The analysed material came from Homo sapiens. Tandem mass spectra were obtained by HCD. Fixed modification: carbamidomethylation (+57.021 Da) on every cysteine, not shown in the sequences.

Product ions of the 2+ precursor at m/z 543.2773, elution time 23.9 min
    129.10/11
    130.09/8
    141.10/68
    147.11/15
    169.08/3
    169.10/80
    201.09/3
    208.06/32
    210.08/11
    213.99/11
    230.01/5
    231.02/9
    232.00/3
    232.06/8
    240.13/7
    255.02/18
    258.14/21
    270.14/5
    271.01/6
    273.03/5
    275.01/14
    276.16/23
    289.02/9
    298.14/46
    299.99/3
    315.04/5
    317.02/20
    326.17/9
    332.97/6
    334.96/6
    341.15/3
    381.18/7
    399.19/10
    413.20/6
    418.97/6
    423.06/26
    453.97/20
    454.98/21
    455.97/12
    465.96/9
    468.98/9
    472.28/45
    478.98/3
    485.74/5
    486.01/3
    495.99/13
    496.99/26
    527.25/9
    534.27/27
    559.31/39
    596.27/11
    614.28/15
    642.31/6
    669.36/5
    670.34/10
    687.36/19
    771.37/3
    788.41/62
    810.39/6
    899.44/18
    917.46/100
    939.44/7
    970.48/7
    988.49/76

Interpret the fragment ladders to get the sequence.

The neutral mass of the precursor (m/z 543.2773, 2+) is 1084.540 Da.

y ions in order from the C-terminus, measured from water plus a proton (19.018):
y1 147.11: +128.09 = K
y2 276.16: +129.05 = E
y4 472.28: +196.12 = tentatively P + V, order unknown
y5 559.31: +87.03 = S
y6 687.36: +128.05 = Q
y7 788.41: +101.05 = T
y8 917.46: +129.05 = E
y9 988.49: +71.03 = A
MH+ - last y ion: 97.06 = P

Series: b; read from: N-terminus; start: a proton (1.007):
b2 169.10: +168.09 = tentatively A + P, order unknown
b3 298.14: +129.04 = E
b4 399.19: +101.05 = T
b5 527.25: +128.06 = Q
b6 614.28: +87.03 = S
b8 810.39: +196.11 = tentatively P + V, order unknown
b9 939.44: +129.05 = E
Going from the last b ion to the whole peptide (MH+ minus water): 128.10 = K

The steps fix PAETQS<196.11>EK, where a mass stands for residues that they leave open.

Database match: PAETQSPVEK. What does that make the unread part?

PV accounts for the 196.11 gap (calc. 196.121).
Whole peptide: calculated 1084.540 Da, measured 1084.540.

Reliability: 99%
Ions assigned: y1-H2O 129.10 | y1-NH3 130.09 | a2 141.10 | y1 147.11 | b2 169.10 | int. AE 201.09 | y2-H2O 258.14 | a3 270.14 | y2 276.16 | b3 298.14 | int. PVE 326.17 | b4-H2O 381.18 | b4 399.19 | int. SPVE 413.20 | y4 472.28 | y9-H2O^2 485.74 | b5 527.25 | precursor-H2O^2 534.27 | y5 559.31 | b6-H2O 596.27 | b6 614.28 | y6-H2O 669.36 | y6-NH3 670.34 | y6 687.36 | y7 788.41 | b8 810.39 | y8-H2O 899.44 | y8 917.46 | b9 939.44 | y9-H2O 970.48 | y9 988.49